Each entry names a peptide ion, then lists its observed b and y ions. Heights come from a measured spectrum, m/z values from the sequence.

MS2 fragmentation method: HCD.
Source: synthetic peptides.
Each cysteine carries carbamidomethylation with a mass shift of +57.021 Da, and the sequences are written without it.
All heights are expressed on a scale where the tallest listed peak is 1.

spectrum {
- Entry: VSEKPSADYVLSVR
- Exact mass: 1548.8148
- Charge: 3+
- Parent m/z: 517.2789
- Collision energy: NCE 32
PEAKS
175.1190 / 0.100 y1
187.1077 / 0.080 b2
237.6554 / 0.030 y4^2+
274.1874 / 0.040 y2
287.1896 / 0.010 y5^2+
361.2194 / 0.420 y3
407.7007 / 0.040 b8^2+
444.2453 / 0.030 b4
474.3035 / 1.000 y4
489.2324 / 0.020 b9^2+
553.7957 / 0.050 y10^2+
573.3719 / 0.280 y5
617.8431 / 0.060 y11^2+
682.3644 / 0.010 y12^2+
699.3672 / 0.020 b7
725.8804 / 0.070 y13^2+
736.4352 / 0.070 y6
814.3941 / 0.210 b8
851.4622 / 0.030 y7
977.4575 / 0.150 b9
1009.5313 / 0.020 y9
1076.5259 / 0.020 b10
1106.5841 / 0.140 y10
}

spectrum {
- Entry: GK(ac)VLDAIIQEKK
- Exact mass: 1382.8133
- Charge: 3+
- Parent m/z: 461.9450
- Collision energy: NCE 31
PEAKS
147.1128 / 0.210 y1
228.1343 / 0.930 b2
275.2078 / 0.290 y2
323.2001 / 0.160 y5^2+
327.2027 / 0.210 b3
379.7422 / 0.040 y6^2+
404.2504 / 0.170 y3
415.2607 / 0.130 y7^2+
472.7742 / 0.200 y8^2+
529.3162 / 0.350 y9^2+
532.3090 / 0.410 y4
555.3137 / 0.080 b5
578.8505 / 0.270 y10^2+
626.3508 / 0.230 b6
645.3930 / 1.000 y5
758.4771 / 0.250 y6
829.5142 / 0.330 y7
944.5411 / 0.790 y8
1057.6252 / 0.120 y9
}

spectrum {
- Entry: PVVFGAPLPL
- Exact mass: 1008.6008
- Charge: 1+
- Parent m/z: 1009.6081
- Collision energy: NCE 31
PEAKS
197.1284 / 0.260 b2
229.1547 / 1.000 y2
296.1969 / 0.080 b3
342.2387 / 0.040 y3
439.2915 / 0.200 y4
443.2653 / 0.090 b4
500.2867 / 0.080 b5
510.3286 / 0.040 y5
567.3501 / 0.010 y6
571.3239 / 0.410 b6
668.3766 / 0.090 b7
714.4185 / 0.040 y7
781.4607 / 0.200 b8
}

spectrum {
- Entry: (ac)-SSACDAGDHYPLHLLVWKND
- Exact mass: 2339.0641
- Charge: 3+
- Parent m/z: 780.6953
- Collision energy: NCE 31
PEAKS
134.0448 / 0.040 y1
217.0819 / 0.210 b2
248.0877 / 0.730 y2
288.1190 / 0.680 b3
376.1827 / 0.890 y3
448.1497 / 0.110 b4
472.1642 / 0.030 b9^2+
512.7823 / 0.210 y8^2+
562.2620 / 0.830 y4
563.1766 / 0.080 b5
617.8508 / 0.150 y10^2+
634.2137 / 0.050 b6
661.3304 / 0.370 y5
699.3824 / 0.100 y11^2+
727.2937 / 1.000 b13^2+
767.9119 / 0.240 y12^2+
774.4145 / 0.470 y6
783.8357 / 0.650 b14^2+
840.3777 / 0.510 b15^2+
853.9361 / 0.310 y14^2+
887.4985 / 0.340 y7
889.4547 / 0.380 y15^2+
943.3210 / 0.160 b9
946.9681 / 0.530 y16^2+
982.9516 / 0.120 b17^2+
1024.5575 / 0.140 y8
1026.9834 / 0.620 y17^2+
1046.9991 / 0.070 b18^2+
1062.5020 / 0.180 y18^2+
1106.0181 / 0.080 y19^2+
1234.6942 / 0.340 y10
1316.5212 / 0.410 b12
1397.7576 / 0.070 y11
}

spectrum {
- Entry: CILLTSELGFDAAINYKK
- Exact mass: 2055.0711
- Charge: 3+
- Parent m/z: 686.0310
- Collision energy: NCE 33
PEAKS
147.1128 / 0.271 y1
274.1220 / 1.000 b2
275.2078 / 0.153 y2
387.2061 / 0.491 b3
438.2711 / 0.153 y3
461.7533 / 0.051 y8^2+
500.2901 / 0.136 b4
535.2875 / 0.136 y9^2+
552.3140 / 0.390 y4
563.7982 / 0.153 y10^2+
601.3378 / 0.119 b5
620.3402 / 0.136 y11^2+
665.3981 / 0.220 y5
688.3698 / 0.051 b6
728.3776 / 0.119 y13^2+
736.4352 / 0.254 y6
778.9014 / 0.237 y14^2+
807.4723 / 0.373 y7
817.4124 / 0.169 b7
835.4434 / 0.136 y15^2+
891.9855 / 0.153 y16^2+
922.4993 / 0.491 y8
1069.5676 / 0.254 y9
1126.5891 / 0.848 y10
1239.6732 / 0.220 y11
1455.7478 / 0.051 y13
}

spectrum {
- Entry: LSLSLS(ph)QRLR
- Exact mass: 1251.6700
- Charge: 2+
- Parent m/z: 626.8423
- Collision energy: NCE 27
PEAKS
175.1190 / 0.760 y1
201.1234 / 0.390 b2
288.2030 / 0.260 y2
370.1842 / 0.110 y5^2+
401.2395 / 0.270 b4
444.3041 / 0.200 y3
470.2422 / 0.490 y7^2+
526.7842 / 0.790 y8^2+
570.3003 / 0.800 y9^2+
572.3627 / 1.000 y4
739.3611 / 0.750 y5
852.4451 / 0.310 y6
939.4772 / 0.510 y7
965.4816 / 0.170 b8
1052.5613 / 0.210 y8
1078.5657 / 0.140 b9
}

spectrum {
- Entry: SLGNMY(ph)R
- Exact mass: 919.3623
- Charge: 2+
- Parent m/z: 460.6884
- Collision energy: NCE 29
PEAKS
175.1190 / 0.080 y1
201.1234 / 0.160 b2
258.1448 / 0.030 b3
417.1724 / 0.020 y6^2+
418.1486 / 0.080 y2
549.1891 / 0.110 y3
663.2320 / 0.110 y4
720.2535 / 1.000 y5
}

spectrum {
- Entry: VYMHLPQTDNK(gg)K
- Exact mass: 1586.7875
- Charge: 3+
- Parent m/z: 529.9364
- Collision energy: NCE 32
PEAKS
147.1128 / 0.320 y1
263.1390 / 0.130 b2
389.2507 / 0.250 y2
435.2206 / 0.040 b7^2+
472.7434 / 0.180 y7^2+
529.2855 / 0.260 y8^2+
531.2384 / 0.190 b4
597.8149 / 0.140 y9^2+
618.3206 / 0.240 y4
644.3225 / 0.310 b5
663.3351 / 0.170 y10^2+
719.3682 / 0.500 y5
741.3752 / 0.050 b6
744.8668 / 0.210 y11^2+
847.4268 / 0.080 y6
869.4338 / 0.050 b7
944.4796 / 1.000 y7
1057.5636 / 0.160 y8
}

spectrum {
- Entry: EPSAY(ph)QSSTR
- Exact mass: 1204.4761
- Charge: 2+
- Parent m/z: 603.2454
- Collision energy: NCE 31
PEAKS
175.1190 / 0.110 y1
227.1026 / 0.040 b2
276.1666 / 0.170 y2
363.1987 / 0.240 y3
446.6817 / 0.200 y7^2+
450.2307 / 0.650 y4
490.1977 / 0.290 y8^2+
538.7241 / 0.290 y9^2+
578.2892 / 0.720 y5
821.3189 / 1.000 y6
892.3560 / 0.260 y7
979.3881 / 0.460 y8
}

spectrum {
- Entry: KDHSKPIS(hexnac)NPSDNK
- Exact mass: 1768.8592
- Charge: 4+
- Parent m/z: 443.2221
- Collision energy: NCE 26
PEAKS
147.1128 / 0.070 y1
244.1292 / 0.210 b2
261.1557 / 0.630 y2
280.6374 / 0.820 y5^2+
298.6612 / 0.050 b5^2+
376.1827 / 0.190 y3
403.7296 / 0.190 b7^2+
463.2147 / 0.320 y4
468.2201 / 0.060 b4
560.2675 / 1.000 y5
596.3151 / 0.140 b5
605.8068 / 0.170 b9^2+
654.3331 / 0.220 b10^2+
}

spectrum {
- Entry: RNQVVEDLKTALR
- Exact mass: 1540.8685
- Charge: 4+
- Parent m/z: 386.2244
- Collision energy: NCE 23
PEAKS
175.1190 / 0.020 y1
200.1086 / 0.100 b3^2+
249.6428 / 0.030 b4^2+
271.1513 / 0.100 b2
294.6950 / 0.020 y5^2+
348.8731 / 0.030 y9^3+
351.2371 / 0.090 y6^2+
359.2401 / 0.030 y3
399.2099 / 0.540 b3
408.7505 / 0.110 y7^2+
460.2878 / 0.120 y4
473.2718 / 0.410 y8^2+
498.2783 / 0.130 b4
522.8060 / 1.000 y9^2+
572.3402 / 0.090 y10^2+
588.3828 / 0.060 y5
597.3467 / 0.010 b5
701.4669 / 0.030 y6
816.4938 / 0.040 y7
945.5364 / 0.010 y8
}

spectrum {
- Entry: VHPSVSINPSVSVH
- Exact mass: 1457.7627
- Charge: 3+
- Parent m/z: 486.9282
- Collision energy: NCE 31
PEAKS
156.0768 / 0.630 y1
237.1346 / 0.760 b2
255.1452 / 0.160 y2
304.1635 / 0.090 b6^2+
313.1689 / 0.860 y6^2+
334.1874 / 0.010 b3
342.1772 / 0.330 y3
370.1903 / 0.050 y7^2+
421.2194 / 0.060 b4
441.2456 / 0.230 y4
520.2878 / 0.140 b5
528.2776 / 0.370 y5
607.3198 / 0.830 b6
611.8250 / 0.010 y12^2+
625.3304 / 1.000 y6
720.4039 / 0.200 b7
739.3734 / 0.110 y7
834.4468 / 0.160 b8
939.4894 / 0.020 y9
}

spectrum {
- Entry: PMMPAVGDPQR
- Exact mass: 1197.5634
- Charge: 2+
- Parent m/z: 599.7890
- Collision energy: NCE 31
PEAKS
175.1190 / 0.040 y1
229.1005 / 0.880 b2
360.1410 / 0.200 b3
400.2303 / 0.560 y3
420.2221 / 0.210 y8^2+
457.1938 / 0.010 b4
485.7424 / 0.100 y9^2+
515.2573 / 0.010 y4
528.2309 / 0.020 b5
572.2787 / 0.140 y5
627.2993 / 0.020 b6
671.3471 / 0.080 y6
742.3842 / 0.100 y7
799.3477 / 0.020 b8
839.4370 / 1.000 y8
970.4775 / 0.220 y9
1101.5179 / 0.070 y10
}